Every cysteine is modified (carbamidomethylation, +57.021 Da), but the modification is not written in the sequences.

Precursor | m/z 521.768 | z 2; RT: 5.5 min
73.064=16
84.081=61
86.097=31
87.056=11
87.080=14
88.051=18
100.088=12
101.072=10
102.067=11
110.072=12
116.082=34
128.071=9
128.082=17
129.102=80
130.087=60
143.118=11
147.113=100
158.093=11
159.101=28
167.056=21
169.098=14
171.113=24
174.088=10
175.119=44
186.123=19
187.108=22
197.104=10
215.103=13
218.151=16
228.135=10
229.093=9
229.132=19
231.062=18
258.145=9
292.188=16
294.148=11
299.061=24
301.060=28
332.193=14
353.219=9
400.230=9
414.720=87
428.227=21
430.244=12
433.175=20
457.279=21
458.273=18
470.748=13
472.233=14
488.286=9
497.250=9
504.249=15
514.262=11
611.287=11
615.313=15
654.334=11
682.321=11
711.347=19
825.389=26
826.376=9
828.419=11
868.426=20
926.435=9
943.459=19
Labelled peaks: y1 +K (147.113), y2 +A (218.151), y3 +N (332.193), y6 +PGE (615.313), y8++ +GR (414.720), y9 +D (943.459), y9++ (472.233), b2 +VD (215.103), b4 +GR (428.227), b7 +PGE (711.347), b8 +N (825.389), y1-H2O (129.102), y1-NH3 (130.087), y9-NH3 (926.435), a2 (187.108), a4 (400.230), imm. K-NH3 (84.081), imm. N (87.056)
Leading candidate: VDGRPGENAK
Estimated confidence: very strong
Other contenders: n/a
Molecular formula: C42H71N15O16
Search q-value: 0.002
Protein match: Pyruvate carboxylase 1 (pyc-1, O17732)
Protein's organism: Caenorhabditis elegans
Measured neutral mass: 1041.521 Da
Order not fixed by the main ion series: G3-R4, P5-E7

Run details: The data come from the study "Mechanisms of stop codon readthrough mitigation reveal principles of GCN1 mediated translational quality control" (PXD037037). The study's record names Caenorhabditis elegans and Homo sapiens. The proteins underwent trypsin digestion. For these measurements the instrument was Q Exactive HF and fragmentation was done by HCD.